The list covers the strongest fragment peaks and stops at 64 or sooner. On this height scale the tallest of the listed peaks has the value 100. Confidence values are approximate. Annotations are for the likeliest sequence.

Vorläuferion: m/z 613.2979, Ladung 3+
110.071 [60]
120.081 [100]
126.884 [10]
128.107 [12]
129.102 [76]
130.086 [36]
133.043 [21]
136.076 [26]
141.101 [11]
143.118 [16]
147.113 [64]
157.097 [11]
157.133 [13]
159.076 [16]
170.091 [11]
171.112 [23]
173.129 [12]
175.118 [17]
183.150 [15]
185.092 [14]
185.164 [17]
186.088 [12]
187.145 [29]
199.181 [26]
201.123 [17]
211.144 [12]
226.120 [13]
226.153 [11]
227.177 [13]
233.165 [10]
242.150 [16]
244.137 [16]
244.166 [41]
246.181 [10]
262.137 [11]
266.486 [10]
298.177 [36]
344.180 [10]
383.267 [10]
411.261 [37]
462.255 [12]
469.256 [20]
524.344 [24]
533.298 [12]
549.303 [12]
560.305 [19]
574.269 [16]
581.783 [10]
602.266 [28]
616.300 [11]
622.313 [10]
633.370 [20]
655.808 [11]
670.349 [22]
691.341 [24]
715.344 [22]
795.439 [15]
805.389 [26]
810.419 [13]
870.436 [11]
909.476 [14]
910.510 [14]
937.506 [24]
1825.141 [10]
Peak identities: 147.113 y1 +K, 246.181 y2 +V, 560.305 y5 +ENA, 691.341 y6 +M, 805.389 y7 +N, 185.092 b2 +SP, 298.177 b3 +L, 411.261 b4 +I, 524.344 b5 +I, 129.102 y1-H2O, 130.086 y1-NH3, 157.097 a2, 383.267 a4, 120.081 F immonium, 133.043 C(cam) immonium
Best candidate: SPLIIFSDC[+57.0215]NMENAVK [99%]
Mods: carbamidomethylation on C9
Monoisotopic mass: 1836.8750 Da
Error: -1.7 ppm
Explained intensity: 38%
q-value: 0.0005
From protein: 4-trimethylaminobutyraldehyde dehydrogenase (Aldh9a1, Q9JLJ2)
Measured neutral mass: 1836.872 Da

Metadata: Species in the dataset: Homo sapiens and Mus musculus. Recorded for this sample: strain: C57BL/6; material: cerebellum; genotype: Sacs knockout; extract: whole tissue lysate (8 M urea); method: Orbitrap Exploris 480. Digest: trypsin. Fragmentation type: HCD.